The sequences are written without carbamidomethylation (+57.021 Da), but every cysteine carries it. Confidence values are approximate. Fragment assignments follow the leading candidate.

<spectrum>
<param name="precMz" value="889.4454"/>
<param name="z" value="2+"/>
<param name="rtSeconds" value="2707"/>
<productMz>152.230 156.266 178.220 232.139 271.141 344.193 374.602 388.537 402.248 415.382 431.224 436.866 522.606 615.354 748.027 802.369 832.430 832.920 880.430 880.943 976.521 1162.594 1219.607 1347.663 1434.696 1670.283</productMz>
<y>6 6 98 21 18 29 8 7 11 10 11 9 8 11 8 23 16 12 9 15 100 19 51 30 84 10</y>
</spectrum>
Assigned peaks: 232.139 -> y2 +GR, 402.248 -> y4 +AV, 615.354 -> y6 +NV, 976.521 -> y9 +PTY, 1162.594 -> y11 +GE, 1219.607 -> y12 +G, 1347.663 -> y13 +Q, 1434.696 -> y14 +S, 344.193 -> b2 +TK(+114.04), 431.224 -> b3 +S, 802.369 -> b7
Putative IDs:
1) TK(+114.04)SQGGEPTYNVAVGR (99%)
Modified residues: a diglycine remnant of ubiquitin on K2; Formula: C74H120N24O27; Calculated monoisotopic mass: 1776.8755 Da; Bonds covered: 8 of 15; Taxon: Homo sapiens; Stretches of unproven order: T1-K2, G6-E7, P8-Y10, N11-V12, A13-V14, G15-R16

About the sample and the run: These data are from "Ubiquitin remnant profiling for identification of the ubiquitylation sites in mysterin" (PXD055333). The sample was sourced from Homo sapiens. Recorded for this sample: strain: HEK293T; material: cells; genotype: mysterin wild type overexpression; extract: K-ε-GG ubiquitin remnant peptide enrichment. Proteins were digested with trypsin. The peptide ions were fragmented by HCD; the mass spectrometer was Orbitrap Fusion Lumos.